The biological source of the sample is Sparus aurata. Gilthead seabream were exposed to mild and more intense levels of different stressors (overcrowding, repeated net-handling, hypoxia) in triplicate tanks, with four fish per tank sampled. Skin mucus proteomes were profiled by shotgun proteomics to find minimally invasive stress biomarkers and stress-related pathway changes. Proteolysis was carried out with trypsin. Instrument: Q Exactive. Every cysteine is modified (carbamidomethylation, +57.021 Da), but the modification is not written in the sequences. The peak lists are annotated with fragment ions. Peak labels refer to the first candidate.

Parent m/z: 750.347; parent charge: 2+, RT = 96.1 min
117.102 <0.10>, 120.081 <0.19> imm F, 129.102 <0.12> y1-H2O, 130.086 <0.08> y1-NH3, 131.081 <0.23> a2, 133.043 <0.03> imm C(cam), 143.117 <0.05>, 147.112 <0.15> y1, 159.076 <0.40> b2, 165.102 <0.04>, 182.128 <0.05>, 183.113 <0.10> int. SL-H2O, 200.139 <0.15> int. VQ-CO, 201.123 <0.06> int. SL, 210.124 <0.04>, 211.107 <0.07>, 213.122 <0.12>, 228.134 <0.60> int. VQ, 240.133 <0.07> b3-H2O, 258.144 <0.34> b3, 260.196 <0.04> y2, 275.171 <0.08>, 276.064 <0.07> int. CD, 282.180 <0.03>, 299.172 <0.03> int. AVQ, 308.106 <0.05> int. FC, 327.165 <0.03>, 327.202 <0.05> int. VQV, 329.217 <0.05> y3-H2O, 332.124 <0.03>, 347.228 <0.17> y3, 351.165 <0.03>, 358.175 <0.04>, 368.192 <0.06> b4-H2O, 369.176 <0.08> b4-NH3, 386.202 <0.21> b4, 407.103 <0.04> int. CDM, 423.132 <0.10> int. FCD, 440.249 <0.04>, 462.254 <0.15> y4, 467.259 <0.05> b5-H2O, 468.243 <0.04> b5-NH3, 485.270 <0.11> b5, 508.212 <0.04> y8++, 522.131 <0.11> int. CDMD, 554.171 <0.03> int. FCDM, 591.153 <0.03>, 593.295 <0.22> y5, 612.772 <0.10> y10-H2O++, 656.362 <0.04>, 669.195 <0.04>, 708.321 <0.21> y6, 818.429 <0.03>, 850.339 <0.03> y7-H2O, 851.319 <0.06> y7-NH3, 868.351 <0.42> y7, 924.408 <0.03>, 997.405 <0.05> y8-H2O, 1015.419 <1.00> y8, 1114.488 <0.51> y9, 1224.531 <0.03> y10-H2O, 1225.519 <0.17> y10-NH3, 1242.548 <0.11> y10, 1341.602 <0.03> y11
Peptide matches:
  SAVQVFCDMDSLK (high, 99%)
Molecular formula: C63H102N16O22S2
Intensity explained: 88%
Observed mass: 1498.679 Da